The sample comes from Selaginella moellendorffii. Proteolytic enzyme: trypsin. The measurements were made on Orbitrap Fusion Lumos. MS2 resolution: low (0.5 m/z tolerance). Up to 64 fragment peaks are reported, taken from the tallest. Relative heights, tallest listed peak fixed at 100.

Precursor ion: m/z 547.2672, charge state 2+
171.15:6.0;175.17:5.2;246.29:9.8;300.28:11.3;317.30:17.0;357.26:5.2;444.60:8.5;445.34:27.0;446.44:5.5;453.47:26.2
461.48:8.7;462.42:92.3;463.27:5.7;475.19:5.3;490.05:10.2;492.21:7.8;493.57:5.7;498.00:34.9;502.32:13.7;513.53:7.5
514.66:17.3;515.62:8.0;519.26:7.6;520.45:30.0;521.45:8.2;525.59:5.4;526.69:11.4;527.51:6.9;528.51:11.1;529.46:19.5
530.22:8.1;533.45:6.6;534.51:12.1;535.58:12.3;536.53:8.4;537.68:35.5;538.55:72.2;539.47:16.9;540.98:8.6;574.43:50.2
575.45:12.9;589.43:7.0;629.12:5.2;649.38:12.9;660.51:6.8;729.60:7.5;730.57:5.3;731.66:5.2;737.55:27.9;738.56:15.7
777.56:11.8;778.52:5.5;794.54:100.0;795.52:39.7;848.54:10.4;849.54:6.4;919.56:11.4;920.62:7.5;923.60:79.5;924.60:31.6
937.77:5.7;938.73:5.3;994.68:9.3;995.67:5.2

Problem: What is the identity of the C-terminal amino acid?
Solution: R, arginine.

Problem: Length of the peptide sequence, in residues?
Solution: 10 residues.

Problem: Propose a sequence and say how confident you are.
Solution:
#1 VAEGYEQAAR, probability 99%

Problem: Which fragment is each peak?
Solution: 794.54: y7; 462.42: y8^2+; 923.60: y8; 538.55: precursor-H2O^2+; 574.43: y5; 795.52: y7 M+1; 498.00: y9^2+; 924.60: y8 M+1; 520.45: b5; 737.55: y6; 445.34: y4; 453.47: y8-H2O^2+; 317.30: y3; 738.56: y6 M+1; 502.32: b5-H2O; 649.38: b6; 575.45: y5 M+1; 777.56: b7; 919.56: b9; 300.28: b3; 848.54: b8; 246.29: y2; 994.68: y9; 521.45: b5 M+1; 920.62: b9 M+1; 849.54: b8 M+1; 171.15: b2; 446.44: y4 M+1; 778.52: b7 M+1; 357.26: b4; 175.17: y1; 995.67: y9 M+1

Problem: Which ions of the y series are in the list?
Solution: y1, y2, y3, y4, y5, y6, y7, y8 and y9.

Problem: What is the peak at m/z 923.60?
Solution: m/z 923.60 is labelled y8, which refers to the last 8 residues (EGYEQAAR), charge 1+.

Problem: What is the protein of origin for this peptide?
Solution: T-complex protein 1 subunit epsilon (SELMODRAFT_159966, D8T0P7), residues 129 to 138 (other genes whose proteins hold it: 1).

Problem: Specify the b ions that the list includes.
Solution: b2, b3, b4, b5, b6, b7, b8 and b9.